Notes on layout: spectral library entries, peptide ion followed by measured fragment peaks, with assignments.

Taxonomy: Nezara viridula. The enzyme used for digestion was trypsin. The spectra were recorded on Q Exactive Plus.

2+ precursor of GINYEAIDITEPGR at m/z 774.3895
{1263.620, 33%} = y11,
{1167.607, 6%},
{1135.606, 13%},
{1100.555, 71%} = y10,
{1082.552, 7%} = y10-H2O,
{1039.536, 6%},
{1037.550, 17%},
{1036.563, 24%},
{971.514, 100%} = y9,
{968.505, 10%},
{937.483, 41%},
{900.475, 72%} = y8,
{836.435, 18%},
{787.393, 96%} = y7,
{749.399, 10%},
{738.453, 7%},
{672.370, 43%} = y6,
{667.413, 11%},
{650.386, 6%},
{631.274, 14%} = b6-NH3,
{630.285, 6%} = b6-H2O,
{559.283, 49%} = y5,
{478.194, 13%} = internal NYEA,
{458.236, 26%} = y4,
{448.227, 12%},
{420.222, 12%},
{407.156, 16%} = internal NYE,
{329.192, 97%} = y3,
{312.164, 6%} = y3-NH3,
{285.155, 55%} = b3,
{278.114, 21%} = internal NY,
{250.117, 26%} = internal NY-CO,
{228.134, 7%} = internal IN,
{213.160, 13%},
{200.102, 5%},
{185.165, 6%},
{175.118, 12%} = y1,
{171.113, 34%} = b2,
{143.118, 35%} = a2,
{136.075, 12%} = imm. Y
ID confidence: 99%

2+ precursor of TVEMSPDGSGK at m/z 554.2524
{907.383, 42%} = y9,
{895.451, 4%},
{889.370, 10%} = y9-H2O,
{778.339, 15%} = y8,
{757.234, 2%},
{703.411, 2%},
{670.269, 4%},
{669.769, 4%},
{651.332, 3%},
{647.299, 20%} = y7,
{590.249, 2%},
{589.756, 5%},
{560.267, 20%} = y6,
{545.751, 2%},
{545.257, 1%},
{532.241, 6%},
{439.210, 4%},
{348.187, 10%} = y4,
{330.166, 12%} = b3,
{330.112, 1%},
{324.154, 2%} = y7²⁺,
{280.636, 4%} = y6²⁺,
{244.166, 4%},
{229.118, 3%} = internal VE,
{204.134, 1%} = y2,
{201.123, 36%} = b2,
{185.165, 4%},
{185.092, 1%} = internal SP,
{175.118, 2%},
{173.128, 100%} = a2,
{147.113, 3%} = y1,
{133.043, 7%},
{129.102, 7%} = y1-H2O,
{128.107, 2%},
{110.071, 3%},
{102.055, 4%} = imm. E,
{101.071, 6%},
{86.097, 6%},
{84.081, 4%} = imm. K-NH3,
{84.045, 4%} = imm. E-H2O
ID confidence: 99%

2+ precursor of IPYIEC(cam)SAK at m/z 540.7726
{984.404, 12%},
{968.444, 8%},
{967.454, 26%} = y8,
{887.382, 9%},
{870.399, 50%} = y7,
{869.380, 25%},
{788.317, 17%},
{734.358, 27%},
{707.335, 49%} = y6,
{706.312, 9%},
{594.253, 22%} = y5,
{593.236, 20%},
{574.332, 14%},
{569.248, 10%},
{484.230, 100%} = y8²⁺,
{465.213, 9%} = y4,
{446.272, 14%},
{390.195, 8%},
{376.150, 14%},
{345.225, 8%},
{306.158, 30%},
{261.123, 25%} = internal PY,
{249.160, 10%},
{233.128, 32%} = internal PY-CO,
{217.082, 8%},
{213.087, 30%},
{211.144, 15%} = b2,
{185.091, 15%},
{183.149, 17%} = a2,
{175.119, 16%},
{147.113, 12%} = y1,
{136.075, 30%} = imm. Y,
{133.043, 18%} = imm. C(cam),
{129.102, 20%} = y1-H2O,
{120.081, 8%},
{110.071, 12%},
{101.071, 8%},
{86.097, 81%} = imm. L/I,
{84.081, 15%} = imm. K-NH3,
{84.045, 8%} = imm. E-H2O
ID confidence: 99%

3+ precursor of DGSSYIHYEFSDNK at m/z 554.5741
{1039.444, 26%} = y8,
{902.388, 50%} = y7,
{864.419, 30%},
{839.460, 53%},
{824.371, 58%},
{772.397, 19%},
{739.324, 16%} = y6,
{735.376, 22%},
{727.392, 17%},
{726.377, 75%},
{711.285, 100%},
{701.817, 31%} = y11²⁺,
{658.293, 22%} = y10²⁺,
{655.339, 37%},
{640.250, 51%},
{576.768, 17%} = y9²⁺,
{541.181, 30%},
{520.731, 25%},
{520.222, 43%} = y8²⁺,
{470.259, 38%},
{398.239, 28%},
{356.147, 17%},
{306.630, 18%},
{261.155, 59%} = y2,
{244.165, 69%},
{226.117, 17%},
{215.139, 39%},
{201.124, 19%},
{197.128, 51%},
{196.071, 20%},
{186.123, 21%},
{173.128, 21%},
{173.055, 50%} = b2,
{147.112, 40%} = y1,
{145.060, 47%} = a2,
{136.075, 52%} = imm. Y,
{130.086, 21%} = y1-NH3,
{129.102, 58%} = y1-H2O,
{127.050, 18%},
{120.081, 22%} = imm. F
ID confidence: 99%